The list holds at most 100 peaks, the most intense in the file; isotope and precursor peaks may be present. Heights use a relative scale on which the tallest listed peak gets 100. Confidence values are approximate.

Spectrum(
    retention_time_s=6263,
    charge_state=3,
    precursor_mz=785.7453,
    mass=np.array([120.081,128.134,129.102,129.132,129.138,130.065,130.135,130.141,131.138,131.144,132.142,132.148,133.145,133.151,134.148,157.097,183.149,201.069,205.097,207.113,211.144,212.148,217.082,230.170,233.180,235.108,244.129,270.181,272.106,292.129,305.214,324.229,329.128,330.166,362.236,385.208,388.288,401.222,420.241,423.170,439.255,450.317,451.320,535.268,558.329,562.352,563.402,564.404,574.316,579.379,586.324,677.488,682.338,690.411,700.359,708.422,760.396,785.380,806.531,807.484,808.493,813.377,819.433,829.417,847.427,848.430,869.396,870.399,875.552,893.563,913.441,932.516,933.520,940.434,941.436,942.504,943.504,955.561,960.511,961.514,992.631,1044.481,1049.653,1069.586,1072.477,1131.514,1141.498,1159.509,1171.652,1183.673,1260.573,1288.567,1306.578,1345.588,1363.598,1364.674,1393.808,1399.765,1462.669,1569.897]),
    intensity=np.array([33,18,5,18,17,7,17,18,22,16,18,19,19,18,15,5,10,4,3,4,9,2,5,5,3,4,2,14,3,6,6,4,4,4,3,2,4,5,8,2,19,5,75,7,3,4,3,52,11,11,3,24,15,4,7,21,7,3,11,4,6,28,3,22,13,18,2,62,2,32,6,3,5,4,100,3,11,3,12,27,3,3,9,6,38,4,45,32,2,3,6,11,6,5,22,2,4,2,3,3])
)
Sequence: (+304.21)-N(+0.98)DFMGAMSFGVSELLK(+304.21) (99%)
Mods: a TMTpro tag on the N-terminus, deamidation on N1 and a TMTpro tag on K16
Elemental formula: C93[13C]14H169N19[15N]4O31S2
Error: -0.3 ppm
Explained intensity: 72%
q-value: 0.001
Protein match: Protein kinase C gamma type (Prkcg, P63319)
Location: 253-268
Measured neutral mass: 2354.214 Da
Peak identities: 120.081 Imm-F, 128.134 tag reporter, 129.102 int. GV-CO, 129.132 tag reporter, 129.138 tag reporter, 130.135 tag reporter, 130.141 tag reporter, 131.138 tag reporter, 131.144 tag reporter, 132.142 tag reporter, 132.148 tag reporter, 133.145 tag reporter, 133.151 tag reporter, 134.148 tag reporter, 157.097 int. GV, 205.097 int. FG, 207.113 int. SF-CO, 217.082 int. SE, 235.108 int. SF, 244.129 int. GVS, 292.129 int. SFG, 305.214 tag ion, 330.166 int. SEL, 420.241 b1, 423.170 int. MSFG, 451.320 y1, 535.268 b2, 564.404 y2, 677.488 y3, 682.338 b3, 785.380 a4, 806.531 y4, 813.377 b4, 870.399 b5, 875.552 y5-H2O, 893.563 y5, 913.441 a6, 941.436 b6, 992.631 y6, 1044.481 a7, 1049.653 y7, 1072.477 b7, 1131.514 a8, 1141.498 b8-H2O, 1159.509 b8, 1288.567 b9-H2O, 1306.578 b9, 1345.588 b10-H2O, 1363.598 b10, 1462.669 b11

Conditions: Taxonomy: Rattus norvegicus. Recorded for this sample: material: hippocampus; time: aged (70 weeks old at start); tmt mix: ethanol gavage and water gavage rats; fraction: 8. Peptides were generated by digestion with trypsin. Which instrument? Q Exactive HF.